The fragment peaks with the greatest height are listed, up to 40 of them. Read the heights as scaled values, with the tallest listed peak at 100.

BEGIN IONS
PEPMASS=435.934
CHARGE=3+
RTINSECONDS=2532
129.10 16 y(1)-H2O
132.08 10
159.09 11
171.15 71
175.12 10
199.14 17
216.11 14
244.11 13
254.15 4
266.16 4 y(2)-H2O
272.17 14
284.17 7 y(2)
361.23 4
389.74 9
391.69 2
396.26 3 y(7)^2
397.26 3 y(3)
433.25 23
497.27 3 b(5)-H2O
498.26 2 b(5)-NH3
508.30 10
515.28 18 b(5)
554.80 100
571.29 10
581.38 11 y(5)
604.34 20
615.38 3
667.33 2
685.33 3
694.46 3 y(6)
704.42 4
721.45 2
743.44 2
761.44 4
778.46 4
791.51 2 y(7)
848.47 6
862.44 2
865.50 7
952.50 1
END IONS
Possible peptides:
* KIDSAPLALLHK (prob. 0.90)
Mods: none
Formula: C60H104N16O16
Intensity explained: 16%
Bonds covered: 5 of 11
Source protein: Serine/threonine-protein kinase Chk1 (Chek1, O35280)
Position in protein: 233-244
Measured neutral mass: 1304.780 Da

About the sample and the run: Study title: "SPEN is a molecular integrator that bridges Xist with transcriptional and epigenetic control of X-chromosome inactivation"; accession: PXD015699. The biological source of the sample is Mus musculus. The sample: material: nuclear extract; extract: GFP-trap immunoprecipitate. Enzyme: trypsin. Mass spectrometer Q Exactive HF-X, fragmentation HCD.